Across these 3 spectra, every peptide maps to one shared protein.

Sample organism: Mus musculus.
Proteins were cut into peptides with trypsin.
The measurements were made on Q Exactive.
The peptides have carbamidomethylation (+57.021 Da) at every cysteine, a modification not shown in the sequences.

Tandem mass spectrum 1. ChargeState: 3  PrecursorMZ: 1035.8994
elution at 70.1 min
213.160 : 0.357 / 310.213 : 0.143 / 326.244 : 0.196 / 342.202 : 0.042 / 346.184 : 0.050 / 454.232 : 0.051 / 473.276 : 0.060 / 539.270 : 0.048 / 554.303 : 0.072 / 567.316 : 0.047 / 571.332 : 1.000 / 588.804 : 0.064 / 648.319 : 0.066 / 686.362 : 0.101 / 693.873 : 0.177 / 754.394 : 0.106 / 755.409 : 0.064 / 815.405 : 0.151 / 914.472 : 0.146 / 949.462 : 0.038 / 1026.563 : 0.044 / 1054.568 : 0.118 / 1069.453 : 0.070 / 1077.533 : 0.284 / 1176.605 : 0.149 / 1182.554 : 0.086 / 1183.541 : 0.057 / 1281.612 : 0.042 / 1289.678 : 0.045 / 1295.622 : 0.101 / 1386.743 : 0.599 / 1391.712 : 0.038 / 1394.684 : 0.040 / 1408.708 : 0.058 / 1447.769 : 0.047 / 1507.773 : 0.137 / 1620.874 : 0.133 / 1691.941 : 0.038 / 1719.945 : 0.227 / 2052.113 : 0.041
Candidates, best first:
#1 IVLLDESFHPLNELVPLVYVEDPKGNR, almost certain
Peak labels:
y3: 346.18
y5: 571.33
y6: 686.36
y7: 815.41
y8: 914.47
y9: 1077.53
y9²⁺: 539.27
y10: 1176.61
y10²⁺: 588.80
y11: 1289.68
y12: 1386.74
y12²⁺: 693.87
y18: 2052.11
y18²⁺: 1026.56
b2: 213.16
b3: 326.24
b9: 1054.57
b13: 1507.77
b13²⁺: 754.39
b14: 1620.87
b15: 1719.95
y5-NH3: 554.30
a15: 1691.94
LVP internal: 310.21
LLD internal: 342.20
PLNE internal: 454.23
PLVY internal: 473.28
PLNEL internal: 567.32

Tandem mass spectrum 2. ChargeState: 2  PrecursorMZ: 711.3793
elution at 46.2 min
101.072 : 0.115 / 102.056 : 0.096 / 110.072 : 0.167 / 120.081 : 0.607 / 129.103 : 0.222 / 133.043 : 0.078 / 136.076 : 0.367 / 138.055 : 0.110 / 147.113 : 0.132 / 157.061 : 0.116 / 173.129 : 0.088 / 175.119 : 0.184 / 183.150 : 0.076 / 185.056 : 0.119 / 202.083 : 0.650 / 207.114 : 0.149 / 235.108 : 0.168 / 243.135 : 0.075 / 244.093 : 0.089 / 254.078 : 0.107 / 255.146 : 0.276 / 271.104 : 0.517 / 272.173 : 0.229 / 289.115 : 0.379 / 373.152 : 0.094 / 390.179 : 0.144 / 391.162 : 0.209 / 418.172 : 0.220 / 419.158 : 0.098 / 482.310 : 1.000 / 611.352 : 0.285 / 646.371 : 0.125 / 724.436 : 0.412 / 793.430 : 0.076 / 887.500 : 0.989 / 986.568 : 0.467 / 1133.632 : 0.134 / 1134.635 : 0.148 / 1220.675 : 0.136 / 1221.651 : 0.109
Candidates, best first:
#1 SNSFVYLEPLPR, almost certain
Peak labels:
y1: 175.12
y2: 272.17
y4: 482.31
y5: 611.35
y6: 724.44
y7: 887.50
y8: 986.57
y9: 1133.63
y10: 1220.68
b2: 202.08
b3: 289.12
y2-NH3: 255.15
b2-NH3: 185.06
b3-H2O: 271.10
b4-H2O: 418.17
b4-NH3: 419.16
SF-CO internal: 207.11
SF internal: 235.11
LE internal: 243.14
Imm-E: 102.06
Imm-F: 120.08
Imm-Y: 136.08
y9 isotope: 1134.64

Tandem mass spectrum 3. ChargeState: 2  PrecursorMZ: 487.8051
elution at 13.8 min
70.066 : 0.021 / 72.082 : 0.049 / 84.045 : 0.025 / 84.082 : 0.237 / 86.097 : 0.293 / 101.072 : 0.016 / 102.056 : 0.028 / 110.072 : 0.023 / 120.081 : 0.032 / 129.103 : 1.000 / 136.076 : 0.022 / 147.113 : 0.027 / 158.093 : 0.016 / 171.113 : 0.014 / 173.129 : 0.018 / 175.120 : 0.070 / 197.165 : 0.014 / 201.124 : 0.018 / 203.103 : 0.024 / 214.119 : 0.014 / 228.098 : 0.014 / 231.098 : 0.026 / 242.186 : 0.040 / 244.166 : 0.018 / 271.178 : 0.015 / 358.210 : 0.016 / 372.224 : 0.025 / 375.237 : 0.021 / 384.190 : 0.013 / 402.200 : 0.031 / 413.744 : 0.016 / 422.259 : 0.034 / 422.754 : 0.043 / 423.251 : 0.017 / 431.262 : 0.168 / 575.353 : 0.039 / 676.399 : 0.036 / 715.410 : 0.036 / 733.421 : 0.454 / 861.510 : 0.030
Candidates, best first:
#1 IKGTSLSIR, almost certain
Peak labels:
y1: 175.12
y3: 375.24
y5: 575.35
y6: 676.40
y7: 733.42
y8: 861.51
y8²⁺: 431.26
b2: 242.19
y1-NH3: 158.09
y2-NH3: 271.18
y3-NH3: 358.21
y7-H2O: 715.41
y8-H2O²⁺: 422.26
y8-NH3²⁺: 422.75
SL-CO internal: 173.13
SL internal: 201.12
Imm-K-NH3: 84.08
Imm-L/I: 86.10

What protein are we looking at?
Alpha-2-macroglobulin (A2M, Q7SIH1, Bos taurus).